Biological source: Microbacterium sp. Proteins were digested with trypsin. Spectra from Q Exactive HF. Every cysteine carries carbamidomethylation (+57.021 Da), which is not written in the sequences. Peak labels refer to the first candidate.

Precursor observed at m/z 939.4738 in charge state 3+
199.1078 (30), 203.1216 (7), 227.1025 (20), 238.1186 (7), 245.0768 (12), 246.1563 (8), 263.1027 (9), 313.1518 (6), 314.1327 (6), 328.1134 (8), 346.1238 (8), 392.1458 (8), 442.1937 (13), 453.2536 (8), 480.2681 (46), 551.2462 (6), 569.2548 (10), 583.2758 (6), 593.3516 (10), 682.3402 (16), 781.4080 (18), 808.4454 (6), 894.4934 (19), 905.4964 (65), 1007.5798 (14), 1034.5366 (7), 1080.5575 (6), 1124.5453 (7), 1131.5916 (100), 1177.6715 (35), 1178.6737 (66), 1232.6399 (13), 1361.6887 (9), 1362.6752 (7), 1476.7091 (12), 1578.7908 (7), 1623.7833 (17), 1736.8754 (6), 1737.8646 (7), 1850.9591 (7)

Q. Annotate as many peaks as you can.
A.
internal PT 199.1078
internal PE 227.1025
internal DE 245.0768
y2 246.1563
internal FD 263.1027
internal PSQ 313.1518
internal DPT 314.1327
internal DET-H2O 328.1134
internal DET 346.1238
internal FDE 392.1458
b5 442.1937
y8++ 453.2536
y4 480.2681
internal PTGPSE 569.2548
y5 593.3516
y7 808.4454
y8 905.4964
y9 1034.5366
b11 1080.5575
y10 1131.5916
y11 1232.6399
y12 1361.6887
y13 1476.7091
y14 1623.7833
y15 1736.8754
y15 13C 1737.8646

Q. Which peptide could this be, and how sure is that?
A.
#1 ADPTGPSEIVLLFDETPEPSQLPHAR, probability 0.99

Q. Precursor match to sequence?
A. Taking 939.4749 as the calculated m/z, the error equals -1.2 ppm.

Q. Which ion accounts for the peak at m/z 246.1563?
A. Ion: y2. m/z: 246.1563. Corresponds to the last 2 residues (AR), charge 1+.

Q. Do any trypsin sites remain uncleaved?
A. The peptide contains none.